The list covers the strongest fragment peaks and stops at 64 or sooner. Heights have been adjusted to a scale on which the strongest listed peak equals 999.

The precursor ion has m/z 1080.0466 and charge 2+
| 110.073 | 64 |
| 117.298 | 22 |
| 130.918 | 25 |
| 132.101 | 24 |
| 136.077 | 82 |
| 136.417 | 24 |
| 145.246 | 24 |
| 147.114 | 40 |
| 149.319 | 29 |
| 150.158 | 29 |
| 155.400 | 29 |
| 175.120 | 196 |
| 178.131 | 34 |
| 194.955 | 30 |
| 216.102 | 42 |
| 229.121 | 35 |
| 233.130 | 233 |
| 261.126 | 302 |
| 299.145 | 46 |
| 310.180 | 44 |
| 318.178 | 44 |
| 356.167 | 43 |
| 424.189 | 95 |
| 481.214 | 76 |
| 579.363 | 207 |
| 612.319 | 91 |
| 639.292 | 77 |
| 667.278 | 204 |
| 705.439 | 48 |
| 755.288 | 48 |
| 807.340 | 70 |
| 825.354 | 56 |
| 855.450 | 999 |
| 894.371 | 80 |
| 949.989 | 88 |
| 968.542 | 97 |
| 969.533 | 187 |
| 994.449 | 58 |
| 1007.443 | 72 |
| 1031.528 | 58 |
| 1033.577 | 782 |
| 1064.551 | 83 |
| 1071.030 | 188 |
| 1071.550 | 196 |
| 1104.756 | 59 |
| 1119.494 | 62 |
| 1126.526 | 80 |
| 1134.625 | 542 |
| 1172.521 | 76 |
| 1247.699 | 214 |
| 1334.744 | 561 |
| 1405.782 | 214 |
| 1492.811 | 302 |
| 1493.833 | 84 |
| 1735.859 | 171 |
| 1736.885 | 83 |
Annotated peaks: 136.08 [imm. Y] | 175.12 [y1] | 229.12 [int(DL)] | 233.13 [a2] | 261.13 [b2] | 424.19 [b3] | 481.21 [b4] | 579.36 [y4] | 667.28 [b6] | 807.34 [b8-H2O] | 825.35 [b8] | 894.37 [b9-H2O] | 949.99 [y17++] | 1007.44 [b10-H2O] | 1031.53 [y18++] | 1033.58 [y8] | 1071.03 [precursor-H2O++] | 1126.53 [b11] | 1134.63 [y9] | 1247.70 [y10] | 1334.74 [y11] | 1405.78 [y12] | 1492.81 [y13]
Call: PYYGGESASITPLEDLYKR
Est. probability: 0.99
Alternatives: nothing close
Formula: C98H147N23O32 | Mass error: +9.4 ppm | Backbone bonds with an ion: 12 of 18 | Protein: Rab GDP dissociation inhibitor beta (GDI2, P50395) | Residues: 37-55 | Species: Homo sapiens | Residues the ladder does not order: G5-E6, P12-D15, L16-K18

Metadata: The sample derives from Homo sapiens. Dissociation method: HCD.